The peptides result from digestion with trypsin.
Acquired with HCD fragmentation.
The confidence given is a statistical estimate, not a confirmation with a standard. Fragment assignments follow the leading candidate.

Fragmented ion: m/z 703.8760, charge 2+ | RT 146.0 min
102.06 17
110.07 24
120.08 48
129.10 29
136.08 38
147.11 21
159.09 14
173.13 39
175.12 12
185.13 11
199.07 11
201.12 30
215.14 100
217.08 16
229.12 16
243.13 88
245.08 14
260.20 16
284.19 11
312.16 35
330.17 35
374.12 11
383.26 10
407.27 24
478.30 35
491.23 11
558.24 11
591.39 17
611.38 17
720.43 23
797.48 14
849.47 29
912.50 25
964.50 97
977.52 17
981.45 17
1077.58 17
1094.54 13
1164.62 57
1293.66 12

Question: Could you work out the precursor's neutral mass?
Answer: The value is 1405.737 Da, the product of (m/z − 1.00728) and 2.

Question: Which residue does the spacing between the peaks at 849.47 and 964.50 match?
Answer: Taking the difference yields 115.03, in agreement with asparagine (N) with deamidation, residue mass 115.03.

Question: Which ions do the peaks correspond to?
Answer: [(215.14, "a2"), (964.50, "y8"), (243.13, "b2"), (1164.62, "y10"), (120.08, "imm. F"), (173.13, "internal-SL-CO"), (312.16, "b3-H2O"), (478.30, "y4"), (330.17, "b3"), (201.12, "internal-SL"), (129.10, "y1-H2O"), (849.47, "y7"), (407.27, "y3"), (720.43, "y6"), (147.11, "y1"), (1077.58, "y9"), (591.39, "y5"), (102.06, "imm. E"), (217.08, "internal-ES"), (229.12, "internal-LN[+0.9840]"), (260.20, "y2"), (245.08, "internal-N[+0.9840]E"), (1293.66, "y11"), (374.12, "internal-N[+0.9840]EE"), (185.13, "internal-IA"), (199.07, "internal-ES-H2O")]

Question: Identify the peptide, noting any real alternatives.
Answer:
1. IESLN[+0.9840]EEIAFLK 0.99

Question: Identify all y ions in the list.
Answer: y1, y2, y3, y4, y5, y6, y7, y8, y9, y10 and y11.